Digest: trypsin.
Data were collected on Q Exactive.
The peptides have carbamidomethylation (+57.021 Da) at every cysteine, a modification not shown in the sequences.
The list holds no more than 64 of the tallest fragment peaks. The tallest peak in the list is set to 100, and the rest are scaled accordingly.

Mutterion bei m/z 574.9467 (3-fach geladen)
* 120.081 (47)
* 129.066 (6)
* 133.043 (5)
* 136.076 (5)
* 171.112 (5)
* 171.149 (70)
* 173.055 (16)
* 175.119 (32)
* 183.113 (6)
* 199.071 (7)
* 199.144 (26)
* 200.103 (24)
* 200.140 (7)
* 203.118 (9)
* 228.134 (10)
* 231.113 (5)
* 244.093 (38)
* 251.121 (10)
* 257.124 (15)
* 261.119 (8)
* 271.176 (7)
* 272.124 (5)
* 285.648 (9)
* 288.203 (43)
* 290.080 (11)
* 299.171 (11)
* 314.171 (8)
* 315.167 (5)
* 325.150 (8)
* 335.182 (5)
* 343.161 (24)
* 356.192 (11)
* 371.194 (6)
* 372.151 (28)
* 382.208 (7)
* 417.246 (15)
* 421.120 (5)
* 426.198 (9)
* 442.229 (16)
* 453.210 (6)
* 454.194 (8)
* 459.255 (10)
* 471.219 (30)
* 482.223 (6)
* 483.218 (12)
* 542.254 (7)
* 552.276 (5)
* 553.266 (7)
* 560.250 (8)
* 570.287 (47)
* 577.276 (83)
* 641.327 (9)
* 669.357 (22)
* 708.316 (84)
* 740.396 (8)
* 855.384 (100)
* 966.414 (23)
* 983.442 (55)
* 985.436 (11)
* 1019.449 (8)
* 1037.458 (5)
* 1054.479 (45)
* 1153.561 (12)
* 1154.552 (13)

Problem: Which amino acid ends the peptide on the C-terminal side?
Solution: Arginine (R)

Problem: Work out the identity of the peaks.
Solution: 175.119: y1 +R, 288.203: y2 +L, 417.246: y3 +E, 577.276: y4 +C, 708.316: y5 +M, 855.384: y6 +F, 983.442: y7 +Q, 1054.479: y8 +A, 199.144: b2 +VV, 314.171: b3 +D, 371.194: b4 +G, 442.229: b5 +A, 570.287: b6 +Q, 669.357: b7 +V, 740.396: b8 +A, 271.176: y2-17, 560.250: y4-17, 966.414: y7-17, 483.218: y7-18^2, 1037.458: y8-17, 552.276: b6-18, 553.266: b6-17, 171.149: a2, 129.066: GA internal, 171.112: VA internal, 173.055: DG internal, 200.103: AQ internal, 200.140: QV-28 internal, 228.134: QV internal, 244.093: DGA internal, 257.124: GAQ internal, 272.124: VDG internal, 290.080: CE internal, 299.171: AQV internal, 343.161: VDGA internal, 356.192: GAQV internal, 372.151: DGAQ internal, 421.120: MCE internal, 120.081: immonium F, 133.043: immonium C(cam)

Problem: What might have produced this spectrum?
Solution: VVDGAQVAQFMCELR
Confidence: very high, 99%